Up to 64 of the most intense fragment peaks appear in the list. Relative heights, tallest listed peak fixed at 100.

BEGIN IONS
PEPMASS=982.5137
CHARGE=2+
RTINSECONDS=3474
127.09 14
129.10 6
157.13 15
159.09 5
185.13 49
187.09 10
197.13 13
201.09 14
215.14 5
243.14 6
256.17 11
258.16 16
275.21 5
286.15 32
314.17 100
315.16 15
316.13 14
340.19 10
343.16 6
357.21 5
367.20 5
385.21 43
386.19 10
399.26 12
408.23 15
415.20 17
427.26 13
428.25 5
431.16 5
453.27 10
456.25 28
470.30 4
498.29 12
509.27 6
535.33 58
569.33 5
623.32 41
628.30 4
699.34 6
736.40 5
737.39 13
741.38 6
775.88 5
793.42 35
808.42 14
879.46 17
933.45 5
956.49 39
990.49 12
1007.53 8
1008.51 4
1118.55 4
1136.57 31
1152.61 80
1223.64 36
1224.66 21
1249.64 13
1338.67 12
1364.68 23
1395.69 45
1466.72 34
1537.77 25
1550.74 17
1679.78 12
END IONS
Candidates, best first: {"IAEIAAGDAPVYGINTGFGK": "99%"}
Monoisotopic mass: 1963.0051 Da
From protein: Histidine ammonia-lyase (hutH, Q579E8)
Residues: 42-61
Observed mass: 1963.013 Da
Order not fixed by the main ion series: I1-A2, P10-V11, G17-K20
Ion assignments: 129.10 y1-H2O+, 157.13 a2+, 185.13 b2+, 197.13 int PV, 201.09 int AE, 215.14 int EI-CO, 243.14 int EI, 256.17 int IAA, 314.17 b3+, 385.21 int AEIA, 399.26 a4+, 408.23 y4+, 427.26 b4+, 470.30 a5+, 498.29 b5+, 509.27 y5+, 569.33 b6+, 623.32 y6+, 736.40 y7+, 741.38 b8+, 793.42 y8+, 956.49 y9+, 1152.61 y11+, 1223.64 y12+, 1338.67 y13+, 1395.69 y14+, 1466.72 y15+, 1537.77 y16+
Further peaks fit a co-eluting peptide: VWEWDIEQAASDPYKK (2+, m/z 982.98): 275.21 y2+, 286.15 b2+, 415.20 b3+, 535.33 y4+, 737.39 y6+, 808.42 y7+, 879.46 y8+, 1136.57 y10+, 1249.64 y11+, 1364.68 y12+, 1550.74 y13+

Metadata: Origin (species): Brucella abortus. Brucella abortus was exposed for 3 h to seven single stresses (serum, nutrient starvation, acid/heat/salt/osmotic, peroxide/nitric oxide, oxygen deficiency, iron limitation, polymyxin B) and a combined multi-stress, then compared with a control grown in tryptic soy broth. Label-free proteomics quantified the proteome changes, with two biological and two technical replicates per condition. The sample: strain: 104-M; material: cells. The digest was prepared with trypsin. The measurements were made on Q Exactive.